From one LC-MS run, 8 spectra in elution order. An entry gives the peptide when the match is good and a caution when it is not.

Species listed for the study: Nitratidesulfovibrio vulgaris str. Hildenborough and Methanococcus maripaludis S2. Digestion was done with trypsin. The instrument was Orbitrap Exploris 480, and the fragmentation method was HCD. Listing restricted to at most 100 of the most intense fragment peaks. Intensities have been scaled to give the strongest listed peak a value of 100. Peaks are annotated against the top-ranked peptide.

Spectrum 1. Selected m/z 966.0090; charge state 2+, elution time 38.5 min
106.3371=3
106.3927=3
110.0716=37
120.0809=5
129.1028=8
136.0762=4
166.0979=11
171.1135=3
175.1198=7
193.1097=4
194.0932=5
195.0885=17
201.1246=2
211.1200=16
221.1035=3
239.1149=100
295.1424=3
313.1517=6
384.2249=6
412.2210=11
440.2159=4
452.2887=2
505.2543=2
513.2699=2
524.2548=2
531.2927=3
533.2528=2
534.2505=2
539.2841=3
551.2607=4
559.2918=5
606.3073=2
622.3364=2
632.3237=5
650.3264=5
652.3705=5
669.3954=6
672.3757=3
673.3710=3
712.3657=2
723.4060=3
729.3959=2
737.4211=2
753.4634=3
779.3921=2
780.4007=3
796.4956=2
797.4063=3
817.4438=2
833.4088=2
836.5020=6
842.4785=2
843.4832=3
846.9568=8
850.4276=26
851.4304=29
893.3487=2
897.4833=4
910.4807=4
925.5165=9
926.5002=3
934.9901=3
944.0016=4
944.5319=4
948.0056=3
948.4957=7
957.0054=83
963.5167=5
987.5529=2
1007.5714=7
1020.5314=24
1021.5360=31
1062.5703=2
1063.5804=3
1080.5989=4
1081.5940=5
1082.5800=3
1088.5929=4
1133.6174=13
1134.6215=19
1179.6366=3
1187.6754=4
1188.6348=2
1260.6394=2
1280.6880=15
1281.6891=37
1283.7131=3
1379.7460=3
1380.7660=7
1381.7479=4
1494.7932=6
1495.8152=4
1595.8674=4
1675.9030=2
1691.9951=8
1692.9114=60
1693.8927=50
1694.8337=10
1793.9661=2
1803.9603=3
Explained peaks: 175.1198 y1+, 505.2543 y4+, 606.3073 y5+, 850.4276 y7+, 963.5167 y8+, 1020.5314 y9+, 1133.6174 y10+, 1280.6880 y11+, 1379.7460 y12+, 239.1149 b2+, 551.2607 b5+, 650.3264 b6+, 797.4063 b7+, 910.4807 b8+, 1080.5989 b10+, 833.4088 y7-NH3+, 221.1035 b2-H2O+, 533.2528 b5-H2O+, 632.3237 b6-H2O+, 779.3921 b7-H2O+, 1062.5703 b10-H2O+, 211.1200 a2+, 622.3364 a6+, 957.0054 precursor-NH3++, 171.1135 internal-LG, 295.1424 internal-PTN-H2O, 313.1517 internal-PTN, 412.2210 internal-PTNV, 559.2918 internal-PTNVF, 672.3757 internal-PTNVFL, 110.0716 imm H, 120.0809 imm F, 780.4007 b7-H2O+ isotope, 851.4304 y7+ isotope, 1021.5360 y9+ isotope, 1063.5804 b10-H2O+ isotope, 1081.5940 b10+ isotope, 1134.6215 y10+ isotope, 1281.6891 y11+ isotope
Top candidate: HTPTNVFLGLPFTQMAR via the M+1 peak, probability 99%
PTMs: none | Calculated mass: 1928.9931 Da | Explained intensity: 60%

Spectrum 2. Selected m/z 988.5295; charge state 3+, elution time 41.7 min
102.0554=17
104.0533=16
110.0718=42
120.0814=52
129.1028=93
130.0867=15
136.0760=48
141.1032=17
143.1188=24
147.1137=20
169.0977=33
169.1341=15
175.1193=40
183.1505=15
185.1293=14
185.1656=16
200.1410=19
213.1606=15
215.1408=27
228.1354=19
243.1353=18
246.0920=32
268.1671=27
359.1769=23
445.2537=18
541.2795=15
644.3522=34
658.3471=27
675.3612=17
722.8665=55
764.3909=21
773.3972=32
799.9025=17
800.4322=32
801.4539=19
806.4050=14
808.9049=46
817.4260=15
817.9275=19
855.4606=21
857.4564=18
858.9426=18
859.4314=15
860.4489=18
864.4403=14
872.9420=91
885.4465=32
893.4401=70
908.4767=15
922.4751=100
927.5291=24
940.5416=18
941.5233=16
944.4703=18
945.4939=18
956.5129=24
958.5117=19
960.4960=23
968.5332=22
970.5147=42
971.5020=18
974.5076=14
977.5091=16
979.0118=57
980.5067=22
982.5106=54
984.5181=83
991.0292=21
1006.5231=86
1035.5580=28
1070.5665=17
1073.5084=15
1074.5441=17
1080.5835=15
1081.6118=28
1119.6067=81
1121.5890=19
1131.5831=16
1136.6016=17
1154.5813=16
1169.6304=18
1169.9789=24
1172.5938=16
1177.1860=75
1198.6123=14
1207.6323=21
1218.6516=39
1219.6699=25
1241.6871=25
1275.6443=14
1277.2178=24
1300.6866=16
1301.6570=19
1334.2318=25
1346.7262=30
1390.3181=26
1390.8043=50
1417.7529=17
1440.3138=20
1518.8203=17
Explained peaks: 175.1193 y1+, 445.2537 y4+, 675.3612 y6+, 806.4050 y7+, 893.4401 y8+, 1006.5231 y9+, 1119.6067 y10+, 1346.7262 y12+, 1417.7529 y13+, 1518.8203 y14+, 885.4465 b9+, 984.5181 b10+, 541.2795 b11++, 658.3471 b13++, 722.8665 b14++, 773.3972 b15++, 808.9049 b16++, 872.9420 b17++, 922.4751 b18++, 979.0118 b19++, 1035.5580 b20++, 764.3909 b15-H2O++, 799.9025 b16-H2O++, 970.5147 b19-NH3++, 1070.5665 b21-NH3++, 143.1188 a2+, 857.4564 a9+, 982.5106 precursor-NH3+++, 185.1293 internal-IA, 185.1656 internal-VI-CO, 200.1410 internal-QV-CO, 213.1606 internal-VI, 228.1354 internal-QV, 102.0554 imm E, 104.0533 imm M, 110.0718 imm H
Top candidate: GIADGSIRDVPPHETAQVIISMMVGVNR via the M+1 peak, probability 90%
PTMs: none | Calculated mass: 2961.5164 Da | Explained intensity: 46%

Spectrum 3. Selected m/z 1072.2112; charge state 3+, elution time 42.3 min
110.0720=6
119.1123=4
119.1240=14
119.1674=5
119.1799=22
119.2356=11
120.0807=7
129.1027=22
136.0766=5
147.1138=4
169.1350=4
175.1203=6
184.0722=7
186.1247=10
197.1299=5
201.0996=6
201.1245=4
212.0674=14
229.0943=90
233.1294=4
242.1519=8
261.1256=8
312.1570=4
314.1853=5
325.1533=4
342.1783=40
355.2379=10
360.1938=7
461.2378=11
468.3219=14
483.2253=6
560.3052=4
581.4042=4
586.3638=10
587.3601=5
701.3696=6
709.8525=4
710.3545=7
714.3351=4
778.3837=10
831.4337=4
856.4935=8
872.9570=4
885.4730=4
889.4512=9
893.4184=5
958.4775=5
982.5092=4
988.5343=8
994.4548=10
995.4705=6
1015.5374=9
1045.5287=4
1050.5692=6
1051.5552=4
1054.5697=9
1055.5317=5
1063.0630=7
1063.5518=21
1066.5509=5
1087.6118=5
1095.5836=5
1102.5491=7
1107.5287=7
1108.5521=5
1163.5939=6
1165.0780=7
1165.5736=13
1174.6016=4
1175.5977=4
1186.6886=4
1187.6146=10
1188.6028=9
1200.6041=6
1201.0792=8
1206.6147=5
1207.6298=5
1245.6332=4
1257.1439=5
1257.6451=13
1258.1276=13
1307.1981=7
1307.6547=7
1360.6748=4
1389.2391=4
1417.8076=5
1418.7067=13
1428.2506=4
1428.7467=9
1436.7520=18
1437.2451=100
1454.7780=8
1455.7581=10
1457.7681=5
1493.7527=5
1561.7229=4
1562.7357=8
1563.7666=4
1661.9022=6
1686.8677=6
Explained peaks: 147.1138 y1+, 461.2378 y4+, 560.3052 y5+, 778.3837 y7+, 893.4184 y8+, 994.4548 y9+, 1107.5287 y10+, 1206.6147 y11+, 1418.7067 y13+, 709.8525 y13++, 958.4775 y18++, 1165.0780 y22++, 1200.6041 y23++, 1257.1439 y24++, 1436.7520 y27++, 229.0943 b2+, 342.1783 b3+, 701.3696 b6+, 885.4730 b8+, 129.1027 y1-H2O+, 1188.6028 y11-H2O+, 212.0674 b2-NH3+, 325.1533 b3-NH3+, 889.4512 b17-H2O++, 1045.5287 b20-NH3++, 201.0996 a2+, 314.1853 a3+, 242.1519 internal-LAG, 312.1570 internal-PDV, 360.1938 internal-PYV, 136.0766 imm Y, 710.3545 y13++ isotope, 1165.5736 y22++ isotope, 1257.6451 y24++ isotope, 1437.2451 y27++ isotope
Top candidate: NNIPYVLAGSIRDDGPIPDVITDSMVAQDK via the M+1 peak, probability 90%
PTMs: none | Calculated mass: 3212.6023 Da | Explained intensity: 52%

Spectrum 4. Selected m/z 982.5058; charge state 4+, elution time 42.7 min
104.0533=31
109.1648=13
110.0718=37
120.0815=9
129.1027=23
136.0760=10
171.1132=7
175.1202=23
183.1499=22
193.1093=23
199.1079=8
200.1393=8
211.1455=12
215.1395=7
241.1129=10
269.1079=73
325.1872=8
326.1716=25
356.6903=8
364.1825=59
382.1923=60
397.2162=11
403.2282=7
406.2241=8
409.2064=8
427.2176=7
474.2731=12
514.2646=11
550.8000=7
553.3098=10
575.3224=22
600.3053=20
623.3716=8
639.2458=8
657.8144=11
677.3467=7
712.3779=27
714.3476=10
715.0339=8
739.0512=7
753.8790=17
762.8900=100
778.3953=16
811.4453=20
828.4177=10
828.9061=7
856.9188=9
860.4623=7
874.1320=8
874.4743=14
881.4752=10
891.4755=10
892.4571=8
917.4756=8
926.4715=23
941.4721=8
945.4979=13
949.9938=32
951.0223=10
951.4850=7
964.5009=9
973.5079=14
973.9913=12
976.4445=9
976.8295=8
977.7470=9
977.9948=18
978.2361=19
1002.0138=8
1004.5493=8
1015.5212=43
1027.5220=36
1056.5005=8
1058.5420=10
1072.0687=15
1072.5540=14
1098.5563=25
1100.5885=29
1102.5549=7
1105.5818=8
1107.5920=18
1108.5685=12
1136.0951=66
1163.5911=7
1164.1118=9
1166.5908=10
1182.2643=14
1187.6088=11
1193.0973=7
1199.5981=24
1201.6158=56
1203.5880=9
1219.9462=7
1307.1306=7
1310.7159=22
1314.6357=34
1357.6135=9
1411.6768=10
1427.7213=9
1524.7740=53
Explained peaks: 175.1202 y1+, 403.2282 y3+, 474.2731 y4+, 575.3224 y5+, 712.3779 y6+, 356.6903 y6++, 811.4453 y7+, 406.2241 y7++, 926.4715 y8+, 1027.5220 y9+, 514.2646 y9++, 1098.5563 y10+, 1199.5981 y11+, 600.3053 y11++, 1314.6357 y12+, 657.8144 y12++, 1427.7213 y13+, 714.3476 y13++, 1524.7740 y14+, 762.8900 y14++, 828.4177 y15++, 856.9188 y16++, 1182.2643 y33+++, 1219.9462 y34+++, 269.1079 b2+, 382.1923 b3+, 778.3953 b7+, 891.4755 b8+, 1004.5493 b9+, 553.3098 b10++, 949.9938 b17++, 1015.5212 b18++, 677.3467 b18+++, 1072.0687 b19++, 715.0339 b19+++, 1107.5920 b20++, 1136.0951 b21++, 1201.6158 b22++, 397.2162 y7-H2O++, 753.8790 y14-H2O++, 364.1825 b3-H2O+, 941.4721 b17-NH3++, 1193.0973 b22-NH3++, 241.1129 a2+, 977.7470 precursor-H2O++++, 977.9948 precursor-NH3++++, 171.1132 internal-TP-CO, 183.1499 internal-LP-CO, 199.1079 internal-TP, 211.1455 internal-LP, 215.1395 internal-LT, 326.1716 internal-PID, 427.2176 internal-PIDT, 104.0533 imm M, 110.0718 imm H
Top candidate: HMLPLADLLTPNRPEAEMLAGMPIDTATDVHTAIDR via the M+1 peak, probability 99%
PTMs: none | Calculated mass: 3924.9536 Da | Explained intensity: 72%

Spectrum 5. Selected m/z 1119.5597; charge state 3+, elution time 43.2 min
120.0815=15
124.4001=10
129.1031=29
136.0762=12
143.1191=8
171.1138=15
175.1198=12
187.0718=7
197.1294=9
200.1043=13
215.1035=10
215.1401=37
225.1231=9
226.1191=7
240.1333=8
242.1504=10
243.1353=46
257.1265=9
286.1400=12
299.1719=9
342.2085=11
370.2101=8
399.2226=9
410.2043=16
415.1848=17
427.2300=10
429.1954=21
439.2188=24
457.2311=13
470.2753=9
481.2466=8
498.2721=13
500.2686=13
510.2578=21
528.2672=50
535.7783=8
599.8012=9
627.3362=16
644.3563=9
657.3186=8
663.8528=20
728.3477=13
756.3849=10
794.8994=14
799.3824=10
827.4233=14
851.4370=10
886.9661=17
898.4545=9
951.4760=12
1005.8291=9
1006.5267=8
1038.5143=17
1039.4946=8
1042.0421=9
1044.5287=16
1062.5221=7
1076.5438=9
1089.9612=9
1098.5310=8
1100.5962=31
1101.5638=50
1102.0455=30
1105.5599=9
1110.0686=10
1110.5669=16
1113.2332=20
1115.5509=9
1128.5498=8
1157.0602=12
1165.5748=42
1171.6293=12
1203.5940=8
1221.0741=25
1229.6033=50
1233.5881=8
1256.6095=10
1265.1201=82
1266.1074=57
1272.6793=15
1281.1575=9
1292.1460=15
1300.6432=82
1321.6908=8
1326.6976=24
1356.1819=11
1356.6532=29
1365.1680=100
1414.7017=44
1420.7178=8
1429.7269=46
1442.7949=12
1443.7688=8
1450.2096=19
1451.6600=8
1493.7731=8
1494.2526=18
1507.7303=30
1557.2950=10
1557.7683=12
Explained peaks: 175.1198 y1+, 535.7783 y10++, 599.8012 y11++, 1326.6976 y12+, 663.8528 y12++, 794.8994 y14++, 851.4370 y15++, 886.9661 y16++, 951.4760 y17++, 1044.5287 y18++, 1101.5638 y19++, 1165.5748 y20++, 1229.6033 y21++, 1265.1201 y22++, 1300.6432 y23++, 1365.1680 y24++, 1414.7017 y25++, 1450.2096 y26++, 1507.7303 y27++, 1557.2950 y28++, 1038.5143 y28+++, 243.1353 b2+, 342.2085 b3+, 457.2311 b4+, 528.2672 b5+, 627.3362 b6+, 756.3849 b7+, 827.4233 b8+, 898.4545 b9+, 1157.0602 y20-NH3++, 1221.0741 y21-NH3++, 1256.6095 y22-NH3++, 1292.1460 y23-NH3++, 1356.1819 y24-H2O++, 1356.6532 y24-NH3++, 225.1231 b2-H2O+, 439.2188 b4-H2O+, 510.2578 b5-H2O+, 215.1401 a2+, 1113.2332 precursor-H2O+++, 143.1191 internal-AV-CO, 171.1138 internal-AV, 187.0718 internal-DA, 200.1043 internal-AQ, 215.1035 internal-VD, 226.1191 internal-QP, 257.1265 internal-QQ, 286.1400 internal-VDA, 415.1848 internal-DAVE, 120.0815 imm F
Top candidate: ELVDAVEAAQQNWEALFDKQAEEGGARQPR via the M+1 peak, probability 99%
PTMs: none | Calculated mass: 3354.6229 Da | Explained intensity: 64%

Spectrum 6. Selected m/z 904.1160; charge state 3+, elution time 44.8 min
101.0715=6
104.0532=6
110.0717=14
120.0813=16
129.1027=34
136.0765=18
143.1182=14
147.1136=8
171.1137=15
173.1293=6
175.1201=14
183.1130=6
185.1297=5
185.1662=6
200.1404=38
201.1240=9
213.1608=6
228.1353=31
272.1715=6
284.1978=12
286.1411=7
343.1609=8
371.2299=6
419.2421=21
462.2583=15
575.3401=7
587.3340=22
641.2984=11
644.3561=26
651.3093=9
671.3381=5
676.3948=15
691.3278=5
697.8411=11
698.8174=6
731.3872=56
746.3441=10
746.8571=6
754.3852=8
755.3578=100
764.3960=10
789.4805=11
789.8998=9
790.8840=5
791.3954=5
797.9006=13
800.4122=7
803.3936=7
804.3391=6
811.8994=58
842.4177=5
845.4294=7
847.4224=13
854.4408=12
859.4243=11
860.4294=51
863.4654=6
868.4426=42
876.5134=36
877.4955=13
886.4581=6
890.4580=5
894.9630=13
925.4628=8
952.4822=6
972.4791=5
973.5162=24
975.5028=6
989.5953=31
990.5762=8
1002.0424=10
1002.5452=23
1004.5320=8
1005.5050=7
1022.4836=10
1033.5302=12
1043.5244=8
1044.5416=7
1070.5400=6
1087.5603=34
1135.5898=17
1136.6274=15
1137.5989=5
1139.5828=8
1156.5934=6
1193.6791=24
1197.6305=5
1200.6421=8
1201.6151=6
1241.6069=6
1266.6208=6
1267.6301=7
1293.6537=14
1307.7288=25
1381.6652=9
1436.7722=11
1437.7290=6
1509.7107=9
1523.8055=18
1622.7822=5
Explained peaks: 175.1201 y1+, 419.2421 y3+, 587.3340 y5+, 644.3561 y6+, 731.3872 y7+, 860.4294 y8+, 973.5162 y9+, 1087.5603 y10+, 1200.6421 y11+, 1241.6069 y22++, 228.1353 b2+, 343.1609 b3+, 859.4243 b8+, 1022.4836 b9+, 1266.6208 b11+, 691.3278 b12++, 1509.7107 b13+, 755.3578 b13++, 1622.7822 b14+, 811.8994 b14++, 925.4628 b16++, 842.4177 y8-H2O+, 1070.5400 y10-NH3+, 746.3441 b13-H2O++, 200.1404 a2+, 101.0715 imm Q, 104.0532 imm M, 120.0813 imm F, 136.0765 imm Y, 1267.6301 b11+ isotope
Top candidate: NLDSETAKYIMDQLNLESGPAPFR via the M+1 peak, probability 99%
PTMs: none | Calculated mass: 2708.3116 Da | Explained intensity: 45%

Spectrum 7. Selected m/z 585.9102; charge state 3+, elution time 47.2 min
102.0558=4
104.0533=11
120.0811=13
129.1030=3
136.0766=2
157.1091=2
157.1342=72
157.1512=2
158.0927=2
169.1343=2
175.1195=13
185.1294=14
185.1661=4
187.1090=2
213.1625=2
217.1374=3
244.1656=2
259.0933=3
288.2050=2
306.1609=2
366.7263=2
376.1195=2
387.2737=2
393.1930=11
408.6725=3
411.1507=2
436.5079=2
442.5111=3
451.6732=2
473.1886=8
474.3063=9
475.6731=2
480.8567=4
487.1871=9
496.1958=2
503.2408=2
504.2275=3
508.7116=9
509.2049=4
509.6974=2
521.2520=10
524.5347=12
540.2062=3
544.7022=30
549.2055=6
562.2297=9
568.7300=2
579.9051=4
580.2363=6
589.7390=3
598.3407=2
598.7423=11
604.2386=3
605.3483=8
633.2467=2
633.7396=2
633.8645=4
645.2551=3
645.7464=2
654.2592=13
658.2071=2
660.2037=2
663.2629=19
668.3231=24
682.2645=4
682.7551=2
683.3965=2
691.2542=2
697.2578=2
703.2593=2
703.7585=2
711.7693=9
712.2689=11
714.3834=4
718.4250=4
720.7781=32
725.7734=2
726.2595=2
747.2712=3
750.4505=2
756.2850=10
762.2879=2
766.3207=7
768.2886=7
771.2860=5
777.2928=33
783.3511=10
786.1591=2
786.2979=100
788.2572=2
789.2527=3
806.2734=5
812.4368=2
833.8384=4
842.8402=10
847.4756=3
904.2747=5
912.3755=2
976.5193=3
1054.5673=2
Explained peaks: 175.1195 y1+, 306.1609 y2+, 393.1930 y3+, 521.2520 y4+, 668.3231 y5+, 783.3511 y6+, 475.6731 y7++, 549.2055 y8++, 598.7423 y9++, 663.2629 y10++, 720.7781 y11++, 480.8567 y11+++, 786.2979 y12++, 524.5347 y12+++, 842.8402 y13++, 562.2297 y13+++, 185.1294 b2+, 157.1091 y1-H2O+, 158.0927 y1-NH3+, 503.2408 y4-H2O+, 504.2275 y4-NH3+, 766.3207 y6-NH3+, 540.2062 y8-H2O++, 589.7390 y9-H2O++, 654.2592 y10-H2O++, 711.7693 y11-H2O++, 712.2689 y11-NH3++, 777.2928 y12-H2O++, 833.8384 y13-H2O++, 157.1342 a2+, 579.9051 precursor-H2O+++, 580.2363 precursor-NH3+++, 376.1195 internal-MDE, 102.0558 imm E, 104.0533 imm M, 120.0811 imm F
Top candidate: AIMDEVFEDFQSMR, carrying a calcium ion in place of two protons (+37.947 Da) at an undetermined site, probability 90%

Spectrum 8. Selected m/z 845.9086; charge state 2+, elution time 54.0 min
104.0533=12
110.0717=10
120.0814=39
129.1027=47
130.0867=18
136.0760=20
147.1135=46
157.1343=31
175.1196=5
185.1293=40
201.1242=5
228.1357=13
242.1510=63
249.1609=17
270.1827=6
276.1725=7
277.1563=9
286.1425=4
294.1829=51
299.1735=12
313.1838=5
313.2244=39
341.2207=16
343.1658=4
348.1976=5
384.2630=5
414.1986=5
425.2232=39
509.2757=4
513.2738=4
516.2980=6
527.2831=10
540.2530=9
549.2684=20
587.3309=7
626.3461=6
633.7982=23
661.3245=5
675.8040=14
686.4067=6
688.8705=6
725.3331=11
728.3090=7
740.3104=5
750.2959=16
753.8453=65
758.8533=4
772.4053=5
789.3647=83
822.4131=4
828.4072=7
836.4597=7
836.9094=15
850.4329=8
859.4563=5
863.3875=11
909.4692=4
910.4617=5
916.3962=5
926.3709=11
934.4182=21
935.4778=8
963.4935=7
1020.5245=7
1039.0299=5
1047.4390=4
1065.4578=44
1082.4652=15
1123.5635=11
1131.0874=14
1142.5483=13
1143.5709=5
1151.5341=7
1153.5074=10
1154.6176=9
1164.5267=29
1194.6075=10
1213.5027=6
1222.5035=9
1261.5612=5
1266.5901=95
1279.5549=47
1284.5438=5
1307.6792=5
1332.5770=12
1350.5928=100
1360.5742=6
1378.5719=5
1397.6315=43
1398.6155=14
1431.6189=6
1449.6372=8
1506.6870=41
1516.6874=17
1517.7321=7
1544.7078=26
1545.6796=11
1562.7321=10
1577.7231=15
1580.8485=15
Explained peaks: no assignments
Top candidate: no reliable match